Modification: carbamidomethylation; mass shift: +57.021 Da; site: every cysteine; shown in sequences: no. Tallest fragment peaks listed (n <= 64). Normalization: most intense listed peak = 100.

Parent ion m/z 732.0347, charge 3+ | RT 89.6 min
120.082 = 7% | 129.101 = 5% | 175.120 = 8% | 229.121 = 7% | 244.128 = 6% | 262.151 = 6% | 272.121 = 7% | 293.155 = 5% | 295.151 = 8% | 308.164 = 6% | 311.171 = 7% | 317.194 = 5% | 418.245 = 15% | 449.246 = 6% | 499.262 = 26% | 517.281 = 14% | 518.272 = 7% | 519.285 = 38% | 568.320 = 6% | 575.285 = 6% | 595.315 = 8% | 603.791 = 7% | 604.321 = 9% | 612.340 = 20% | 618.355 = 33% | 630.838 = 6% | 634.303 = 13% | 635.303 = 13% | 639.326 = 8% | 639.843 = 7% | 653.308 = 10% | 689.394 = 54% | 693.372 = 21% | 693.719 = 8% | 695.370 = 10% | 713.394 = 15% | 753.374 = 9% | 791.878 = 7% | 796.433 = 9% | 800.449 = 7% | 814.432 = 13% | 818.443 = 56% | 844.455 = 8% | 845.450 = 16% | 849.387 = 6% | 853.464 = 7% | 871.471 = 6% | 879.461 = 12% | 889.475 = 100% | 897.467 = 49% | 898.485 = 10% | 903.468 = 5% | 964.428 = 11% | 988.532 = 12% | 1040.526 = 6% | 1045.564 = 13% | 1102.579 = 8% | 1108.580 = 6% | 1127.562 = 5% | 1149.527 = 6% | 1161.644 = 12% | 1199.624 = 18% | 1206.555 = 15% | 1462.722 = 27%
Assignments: y(1) at 175.12, y(3) at 317.19, y(4) at 418.25, y(5) at 519.29, y(6) at 618.36, y(7) at 689.39, y(8) at 818.44, y(9) at 889.48, y(10) at 988.53, y(11) at 1045.56, y(12) at 1102.58, y(13) at 1199.62, y(16)^2 at 791.88, y(20)^2 at 1040.53, b(4) at 499.26, b(5) at 612.34, b(6) at 713.39, b(7) at 814.43, b(10) at 1149.53, b(11) at 1206.56, b(11)^2 at 603.79, b(12)^2 at 653.31, y(9)-H2O at 871.47, b(5)-NH3 at 595.32, b(6)-H2O at 695.37, b(7)-H2O at 796.43, b(8)-H3PO4 at 897.47, b(8)-H3PO4^2 at 449.25, b(11)-H3PO4 at 1108.58, b(12)-H3PO4^2 at 604.32, b(13)-H3PO4^2 at 639.84, internal TAA at 244.13, internal PGGV at 311.17
Peptide call: NRLDLTTT(ph)PGGVAEAVTTAAR
Estimated confidence: probable
Competing matches: NRLDLTT(ph)TPGGVAEAVTTAAR, outside chance
Modified residues: phosphorylation on T8 | Elemental formula: C88H153N28O35P | Precursor error: +1.5 ppm | Matched intensity: 68% | Precursor neutral mass: 2193.082 Da

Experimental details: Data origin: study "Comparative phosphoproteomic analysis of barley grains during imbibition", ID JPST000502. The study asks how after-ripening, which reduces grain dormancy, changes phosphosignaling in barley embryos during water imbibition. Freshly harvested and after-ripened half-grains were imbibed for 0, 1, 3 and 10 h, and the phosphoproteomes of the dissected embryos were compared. Conditions of this sample: organism: Hordeum vulgare; strain: Golden Promise; material: embryo; extract: phosphopeptide enrichment (HAMMOC, titania). Enzyme used for proteolysis: trypsin. Data acquired on TripleTOF 5600.